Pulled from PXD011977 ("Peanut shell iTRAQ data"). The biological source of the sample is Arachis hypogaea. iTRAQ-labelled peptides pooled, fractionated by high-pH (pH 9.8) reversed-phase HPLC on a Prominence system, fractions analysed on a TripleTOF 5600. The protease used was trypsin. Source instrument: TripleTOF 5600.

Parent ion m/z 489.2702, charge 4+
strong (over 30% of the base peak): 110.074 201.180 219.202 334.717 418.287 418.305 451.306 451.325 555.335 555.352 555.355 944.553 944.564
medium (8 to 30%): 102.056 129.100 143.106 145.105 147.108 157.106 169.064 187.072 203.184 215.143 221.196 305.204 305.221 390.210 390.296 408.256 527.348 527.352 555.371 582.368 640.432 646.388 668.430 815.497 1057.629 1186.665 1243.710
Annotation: 451.325: y1; 582.368: y2; 555.355: b2; 668.430: b3; 334.717: b3^2; 815.497: b4; 408.256: b4^2; 944.553: b5; 1057.629: b6; 1186.665: b7; 1243.710: b8; 390.296: a1; 527.352: a2; 187.072: EG internal; 102.056: imm E; 110.074: imm H
Matches:
* [+304.2054]-LHLFELEGEMK[+304.2054] 99%
PTMs: an iTRAQ 8-plex tag on the N-terminus and an iTRAQ 8-plex tag on K11
Elemental formula: C75[13C]14H144N20[15N]2O24S
Error: -17.3 ppm
Intensity explained: 44%
Bonds covered: 9 of 10
Measured neutral mass: 1953.052 Da
Residues the ladder does not order: L1-H2